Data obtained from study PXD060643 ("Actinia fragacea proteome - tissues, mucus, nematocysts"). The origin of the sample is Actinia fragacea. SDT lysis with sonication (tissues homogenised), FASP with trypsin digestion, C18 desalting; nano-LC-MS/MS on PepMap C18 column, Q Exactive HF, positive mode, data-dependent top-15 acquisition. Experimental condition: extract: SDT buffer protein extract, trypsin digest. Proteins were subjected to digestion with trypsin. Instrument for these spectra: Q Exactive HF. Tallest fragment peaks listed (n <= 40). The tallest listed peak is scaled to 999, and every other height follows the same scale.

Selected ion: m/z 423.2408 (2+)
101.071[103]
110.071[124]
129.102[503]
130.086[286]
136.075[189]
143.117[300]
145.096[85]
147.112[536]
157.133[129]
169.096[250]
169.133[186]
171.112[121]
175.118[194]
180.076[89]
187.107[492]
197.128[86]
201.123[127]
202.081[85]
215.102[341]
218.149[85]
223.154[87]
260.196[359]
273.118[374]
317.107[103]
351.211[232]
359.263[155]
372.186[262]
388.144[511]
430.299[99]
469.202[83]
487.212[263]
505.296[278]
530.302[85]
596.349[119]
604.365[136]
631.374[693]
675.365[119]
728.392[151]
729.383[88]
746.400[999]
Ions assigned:
mz,ion
147.11,y(1)
260.20,y(2)
359.26,y(3)
430.30,y(4)
631.37,y(6)
746.40,y(7)
215.10,b(2)
487.21,b(5)
129.10,y(1)-H2O
130.09,y(1)-NH3
728.39,y(7)-H2O
469.20,b(5)-H2O
187.11,a(2)
143.12,int AV-CO
171.11,int AV
202.08,int SN
273.12,int SNA
317.11,int DSN
372.19,int SNAV
388.14,int DSNA
Rank 1: VDSNAVIK
Estimated confidence: almost certain, 99%
PTMs: none | Elemental formula: C36H64N10O13 | Bond coverage: 6 of 7 | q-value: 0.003 | Residues whose order the peaks leave open: S3-N4